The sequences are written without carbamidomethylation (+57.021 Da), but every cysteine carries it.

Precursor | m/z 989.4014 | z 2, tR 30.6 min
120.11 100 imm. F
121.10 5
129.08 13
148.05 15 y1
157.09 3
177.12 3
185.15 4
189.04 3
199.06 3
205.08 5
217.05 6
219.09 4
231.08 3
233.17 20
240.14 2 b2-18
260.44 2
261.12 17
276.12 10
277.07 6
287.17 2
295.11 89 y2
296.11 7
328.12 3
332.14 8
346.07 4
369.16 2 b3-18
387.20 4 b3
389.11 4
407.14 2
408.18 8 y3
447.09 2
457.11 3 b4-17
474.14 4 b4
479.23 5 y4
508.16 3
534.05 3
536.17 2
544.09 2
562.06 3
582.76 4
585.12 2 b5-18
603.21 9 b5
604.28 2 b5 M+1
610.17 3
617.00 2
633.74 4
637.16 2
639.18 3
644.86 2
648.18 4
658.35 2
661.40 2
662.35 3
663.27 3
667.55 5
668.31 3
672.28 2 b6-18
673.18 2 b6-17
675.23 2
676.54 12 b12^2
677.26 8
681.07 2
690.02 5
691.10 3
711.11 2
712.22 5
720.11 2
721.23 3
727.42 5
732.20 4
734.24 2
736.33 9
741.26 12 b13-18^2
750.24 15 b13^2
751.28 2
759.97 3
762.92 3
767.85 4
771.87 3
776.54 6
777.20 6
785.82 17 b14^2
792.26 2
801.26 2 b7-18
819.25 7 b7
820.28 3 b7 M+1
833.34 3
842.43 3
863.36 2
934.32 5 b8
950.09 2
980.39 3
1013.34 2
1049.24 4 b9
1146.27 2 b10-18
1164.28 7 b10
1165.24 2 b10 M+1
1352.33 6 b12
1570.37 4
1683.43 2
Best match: KEESESEDDDMGFALFE (very high)
Calculated monoisotopic mass: 1976.7833 Da | Precursor error: +2.5 ppm | Bond coverage: 12 of 16 | Neutral mass: 1976.788 Da | Order not fixed by the main ion series: K1-E3, S6-E7, M11-G12

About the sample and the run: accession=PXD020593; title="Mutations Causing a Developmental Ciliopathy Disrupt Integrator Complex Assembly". Species listed for the study: Drosophila melanogaster and Homo sapiens. Proteins were subjected to digestion with trypsin. The mass spectrometer was Orbitrap Fusion. Expect fragment mass errors of up to 0.5 m/z.